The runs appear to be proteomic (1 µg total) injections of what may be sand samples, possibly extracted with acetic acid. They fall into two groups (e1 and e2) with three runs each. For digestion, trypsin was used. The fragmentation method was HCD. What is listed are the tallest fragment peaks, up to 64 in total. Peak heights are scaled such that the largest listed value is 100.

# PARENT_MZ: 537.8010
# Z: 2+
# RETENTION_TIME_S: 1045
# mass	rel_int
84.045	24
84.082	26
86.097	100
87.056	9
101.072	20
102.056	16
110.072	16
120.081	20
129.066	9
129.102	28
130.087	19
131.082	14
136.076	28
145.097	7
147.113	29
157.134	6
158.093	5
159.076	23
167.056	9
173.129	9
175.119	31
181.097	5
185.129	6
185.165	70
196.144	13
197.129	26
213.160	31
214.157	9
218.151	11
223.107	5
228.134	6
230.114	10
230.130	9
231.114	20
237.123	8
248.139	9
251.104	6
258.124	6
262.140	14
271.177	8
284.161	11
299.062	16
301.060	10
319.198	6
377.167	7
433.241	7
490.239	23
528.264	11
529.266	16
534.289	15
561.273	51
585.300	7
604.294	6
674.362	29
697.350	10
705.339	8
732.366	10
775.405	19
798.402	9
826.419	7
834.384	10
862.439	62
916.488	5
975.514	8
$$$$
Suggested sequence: VLSTIASNGGR - secure, 99%
PTMs: none; Elemental formula: C44H79N15O16; Mass error: +4.2 ppm; Intensity explained: 45%; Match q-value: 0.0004; Neutral mass: 1073.587 Da; Residues whose order the peaks leave open: S7-G10
Ion assignments: L/I immonium 86.097, N immonium 87.056, AS-CO internal 131.082, IA-CO internal 157.134, y1-NH3 158.093, AS internal 159.076, y1 175.119, IA internal 185.129, a2 185.165, b2 213.160, y5 490.239, y6 561.273, y7 674.362, y8 775.405, y9 862.439, y10 975.514
Likely co-fragmented peptide: QIETNLDDK (2+), giving y1 147.113, y2 262.140, y3 377.167, y5 604.294, y6 705.339, y7 834.384